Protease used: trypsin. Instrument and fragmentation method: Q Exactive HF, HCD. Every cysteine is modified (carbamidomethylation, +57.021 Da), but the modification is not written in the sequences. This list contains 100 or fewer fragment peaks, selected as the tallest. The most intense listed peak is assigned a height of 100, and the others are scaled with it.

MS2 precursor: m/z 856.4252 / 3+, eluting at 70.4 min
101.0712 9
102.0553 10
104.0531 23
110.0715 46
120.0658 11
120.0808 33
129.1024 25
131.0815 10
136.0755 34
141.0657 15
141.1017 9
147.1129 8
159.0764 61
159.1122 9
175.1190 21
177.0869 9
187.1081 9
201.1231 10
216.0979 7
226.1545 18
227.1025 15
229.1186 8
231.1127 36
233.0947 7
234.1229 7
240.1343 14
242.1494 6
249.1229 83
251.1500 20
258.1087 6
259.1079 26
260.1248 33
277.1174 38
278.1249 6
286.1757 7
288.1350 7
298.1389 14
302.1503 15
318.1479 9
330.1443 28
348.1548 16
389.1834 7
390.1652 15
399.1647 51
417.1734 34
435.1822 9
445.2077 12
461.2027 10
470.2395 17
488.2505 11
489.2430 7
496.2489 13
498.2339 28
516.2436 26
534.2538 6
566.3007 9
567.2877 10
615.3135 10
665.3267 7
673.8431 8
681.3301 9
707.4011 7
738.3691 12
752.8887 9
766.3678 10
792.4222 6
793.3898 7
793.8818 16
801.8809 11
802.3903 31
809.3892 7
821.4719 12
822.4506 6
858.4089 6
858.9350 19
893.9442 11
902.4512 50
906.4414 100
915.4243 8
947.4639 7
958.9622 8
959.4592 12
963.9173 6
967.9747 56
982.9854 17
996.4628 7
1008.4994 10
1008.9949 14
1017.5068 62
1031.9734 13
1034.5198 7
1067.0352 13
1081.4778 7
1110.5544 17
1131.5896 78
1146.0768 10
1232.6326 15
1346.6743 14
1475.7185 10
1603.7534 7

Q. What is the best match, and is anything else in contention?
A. EFASVVMSLQENTPKPQNASAYR
Match confidence: 99%

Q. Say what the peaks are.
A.
y1: 175.1190
y4: 496.2489
y5: 567.2877
y6: 681.3301
y7: 809.3892
y8: 906.4414
y10: 1131.5896
y10++: 566.3007
y11: 1232.6326
y12: 1346.6743
y12++: 673.8431
y13: 1475.7185
y13++: 738.3691
y14++: 802.3903
y15++: 858.9350
y16++: 902.4512
y17++: 967.9747
y18++: 1017.5068
y19++: 1067.0352
y20++: 1110.5544
y21++: 1146.0768
b2: 277.1174
b3: 348.1548
b4: 435.1822
b5: 534.2538
y8-NH3++: 445.2077
y12-NH3++: 665.3267
y14-H2O++: 793.3898
y14-NH3++: 793.8818
y16-NH3++: 893.9442
y17-H2O++: 958.9622
y17-NH3++: 959.4592
y18-H2O++: 1008.4994
y18-NH3++: 1008.9949
b2-H2O: 259.1079
b3-H2O: 330.1443
b4-H2O: 417.1734
b5-H2O: 516.2436
b6-H2O: 615.3135
a1: 102.0553
a2: 249.1229
int AS-CO: 131.0815
int AS-H2O: 141.0657
int AS: 159.0764
int SV-CO: 159.1122
int SV: 187.1081
int SL: 201.1231
int NT: 216.0979
int PK: 226.1545
int LQ: 242.1494
int QE: 258.1087
int SVV: 286.1757
int VMS: 318.1479
imm(Q): 101.0712
imm(M): 104.0531
imm(F): 120.0808
imm(Y): 136.0755

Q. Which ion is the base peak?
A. mz=906.4414; ion=y8; description=the last 8 residues (PQNASAYR), charge 1+

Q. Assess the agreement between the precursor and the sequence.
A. The theoretical m/z is 856.4235, which gives an error of +2.0 ppm.